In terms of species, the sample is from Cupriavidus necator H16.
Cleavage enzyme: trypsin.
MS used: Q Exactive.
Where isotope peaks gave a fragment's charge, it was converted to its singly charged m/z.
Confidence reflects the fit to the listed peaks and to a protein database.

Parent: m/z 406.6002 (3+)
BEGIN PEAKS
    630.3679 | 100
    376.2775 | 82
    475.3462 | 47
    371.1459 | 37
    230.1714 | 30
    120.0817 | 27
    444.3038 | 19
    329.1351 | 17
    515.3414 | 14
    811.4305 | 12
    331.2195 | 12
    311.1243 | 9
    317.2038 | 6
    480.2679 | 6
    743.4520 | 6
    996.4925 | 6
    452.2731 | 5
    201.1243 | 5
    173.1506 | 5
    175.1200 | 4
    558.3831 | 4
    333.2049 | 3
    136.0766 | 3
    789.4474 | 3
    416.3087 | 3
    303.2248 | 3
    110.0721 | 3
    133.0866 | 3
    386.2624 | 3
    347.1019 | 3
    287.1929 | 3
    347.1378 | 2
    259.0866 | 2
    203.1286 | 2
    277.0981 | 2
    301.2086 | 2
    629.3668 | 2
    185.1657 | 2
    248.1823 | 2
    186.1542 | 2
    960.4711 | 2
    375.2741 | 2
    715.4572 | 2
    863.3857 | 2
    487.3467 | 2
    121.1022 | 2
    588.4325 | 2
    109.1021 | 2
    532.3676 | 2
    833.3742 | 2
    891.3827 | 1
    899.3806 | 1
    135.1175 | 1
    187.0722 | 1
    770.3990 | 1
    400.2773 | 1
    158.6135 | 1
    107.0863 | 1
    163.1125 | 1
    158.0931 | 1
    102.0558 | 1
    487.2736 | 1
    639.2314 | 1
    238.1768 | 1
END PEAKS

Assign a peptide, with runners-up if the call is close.
(tmt)-TLADIVK(tmt)
Match probability: 98%

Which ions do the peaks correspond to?
187.0722 is AD internal; 230.1714 is intact tag; 238.1768 is y2++; 303.2248 is a1; 331.2195 is b1; 376.2775 is y1; 416.3087 is a2; 444.3038 is b2; 475.3462 is y2; 487.3467 is a3; 515.3414 is b3; 588.4325 is y3; 630.3679 is b4; 715.4572 is a5; 743.4520 is b5

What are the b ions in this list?
b1, b2, b3, b4 and b5.